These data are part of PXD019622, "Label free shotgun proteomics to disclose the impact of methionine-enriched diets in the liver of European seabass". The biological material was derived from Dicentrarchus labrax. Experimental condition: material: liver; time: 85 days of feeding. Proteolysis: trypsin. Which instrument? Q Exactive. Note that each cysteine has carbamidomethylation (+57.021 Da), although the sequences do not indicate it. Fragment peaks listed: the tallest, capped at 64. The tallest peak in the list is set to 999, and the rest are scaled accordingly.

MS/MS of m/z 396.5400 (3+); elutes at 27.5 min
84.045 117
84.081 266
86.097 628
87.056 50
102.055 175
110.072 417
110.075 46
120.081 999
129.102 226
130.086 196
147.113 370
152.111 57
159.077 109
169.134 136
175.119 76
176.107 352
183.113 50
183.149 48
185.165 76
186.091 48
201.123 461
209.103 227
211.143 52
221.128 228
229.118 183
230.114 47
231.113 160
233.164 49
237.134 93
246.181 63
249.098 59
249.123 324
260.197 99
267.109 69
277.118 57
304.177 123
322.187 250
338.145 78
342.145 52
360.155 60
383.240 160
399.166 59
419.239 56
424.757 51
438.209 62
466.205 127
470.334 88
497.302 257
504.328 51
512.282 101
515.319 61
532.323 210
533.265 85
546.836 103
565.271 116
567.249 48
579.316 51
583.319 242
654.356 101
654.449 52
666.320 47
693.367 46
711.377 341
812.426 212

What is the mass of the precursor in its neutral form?
The calculation (m/z − 1.00728) × 3 returns 1186.598 Da.

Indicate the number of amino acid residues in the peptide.
Peptide length = 11 residues.

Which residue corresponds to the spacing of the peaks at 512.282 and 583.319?
Gap of 71.037 observed, consistent with residue mass 71.037 for alanine (A).

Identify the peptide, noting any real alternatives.
VEFTGAAEHVK (prob. 99%)

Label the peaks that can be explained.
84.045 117 E-H2O immonium
84.081 266 K-NH3 immonium
86.097 628 unassigned
87.056 50 unassigned
102.055 175 E immonium
110.072 417 H immonium
110.075 46 unassigned
120.081 999 F immonium
129.102 226 y1-H2O
130.086 196 y1-NH3
147.113 370 y1
152.111 57 unassigned
159.077 109 unassigned
169.134 136 unassigned
175.119 76 unassigned
176.107 352 unassigned
183.113 50 unassigned
183.149 48 unassigned
185.165 76 unassigned
186.091 48 unassigned
201.123 461 a2
209.103 227 unassigned
211.143 52 unassigned
221.128 228 unassigned
229.118 183 b2
230.114 47 int TGA
231.113 160 unassigned
233.164 49 unassigned
237.134 93 unassigned
246.181 63 y2
249.098 59 unassigned
249.123 324 unassigned
260.197 99 unassigned
267.109 69 unassigned
277.118 57 unassigned
304.177 123 unassigned
322.187 250 unassigned
338.145 78 int AEH
342.145 52 unassigned
360.155 60 unassigned
383.240 160 y3
399.166 59 unassigned
419.239 56 unassigned
424.757 51 unassigned
438.209 62 unassigned
466.205 127 unassigned
470.334 88 unassigned
497.302 257 unassigned
504.328 51 unassigned
512.282 101 y4
515.319 61 unassigned
532.323 210 unassigned
533.265 85 unassigned
546.836 103 unassigned
565.271 116 unassigned
567.249 48 unassigned
579.316 51 unassigned
583.319 242 y5
654.356 101 y6
654.449 52 unassigned
666.320 47 unassigned
693.367 46 y7-H2O
711.377 341 y7
812.426 212 y8

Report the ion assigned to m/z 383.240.
The signal at m/z 383.240 corresponds to y3, namely the last 3 residues (HVK), charge 1+.

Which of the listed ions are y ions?
y1, y2, y3, y4, y5, y6, y7 and y8.